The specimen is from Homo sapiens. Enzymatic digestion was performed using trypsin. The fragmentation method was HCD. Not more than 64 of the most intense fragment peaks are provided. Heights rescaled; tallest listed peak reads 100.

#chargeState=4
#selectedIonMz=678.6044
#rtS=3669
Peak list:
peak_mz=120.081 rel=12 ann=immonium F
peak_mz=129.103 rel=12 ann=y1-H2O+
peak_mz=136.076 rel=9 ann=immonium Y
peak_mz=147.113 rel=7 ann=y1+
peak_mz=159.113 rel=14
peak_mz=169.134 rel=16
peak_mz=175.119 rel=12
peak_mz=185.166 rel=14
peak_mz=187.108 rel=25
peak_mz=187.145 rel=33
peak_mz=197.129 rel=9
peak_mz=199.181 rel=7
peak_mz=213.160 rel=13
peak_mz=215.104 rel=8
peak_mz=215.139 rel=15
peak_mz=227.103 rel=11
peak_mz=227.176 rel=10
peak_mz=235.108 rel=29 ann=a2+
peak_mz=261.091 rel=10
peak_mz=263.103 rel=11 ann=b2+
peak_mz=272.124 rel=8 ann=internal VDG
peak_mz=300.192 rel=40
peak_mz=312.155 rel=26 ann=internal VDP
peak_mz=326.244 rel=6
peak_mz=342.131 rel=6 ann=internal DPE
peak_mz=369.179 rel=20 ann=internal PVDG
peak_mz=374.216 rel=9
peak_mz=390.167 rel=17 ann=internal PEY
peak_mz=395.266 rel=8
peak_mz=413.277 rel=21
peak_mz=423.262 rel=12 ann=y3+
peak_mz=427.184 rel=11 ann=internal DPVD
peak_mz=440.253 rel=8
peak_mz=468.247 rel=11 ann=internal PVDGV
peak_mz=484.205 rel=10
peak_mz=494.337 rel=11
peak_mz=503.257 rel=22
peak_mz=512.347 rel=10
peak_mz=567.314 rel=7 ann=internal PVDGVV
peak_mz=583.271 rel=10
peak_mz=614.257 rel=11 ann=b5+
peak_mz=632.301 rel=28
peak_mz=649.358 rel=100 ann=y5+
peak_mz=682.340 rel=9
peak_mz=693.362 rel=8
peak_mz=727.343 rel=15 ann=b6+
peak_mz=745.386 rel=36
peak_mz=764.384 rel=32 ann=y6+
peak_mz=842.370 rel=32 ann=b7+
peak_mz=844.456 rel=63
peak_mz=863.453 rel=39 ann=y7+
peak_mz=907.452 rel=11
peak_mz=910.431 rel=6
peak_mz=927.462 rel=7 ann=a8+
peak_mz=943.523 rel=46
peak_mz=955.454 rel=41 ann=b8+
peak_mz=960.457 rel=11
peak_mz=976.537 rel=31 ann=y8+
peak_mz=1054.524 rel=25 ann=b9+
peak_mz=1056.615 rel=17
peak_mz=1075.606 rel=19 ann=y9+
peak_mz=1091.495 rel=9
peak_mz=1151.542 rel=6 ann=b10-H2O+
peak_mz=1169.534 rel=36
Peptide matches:
* DFVDHIDLVDPVDGVVLVDPEYLK - 99%
Mods: none
Formula: C125H191N27O40
Theoretical neutral mass: 2710.3742 Da
Precursor error: +5.3 ppm
Matched intensity: 47%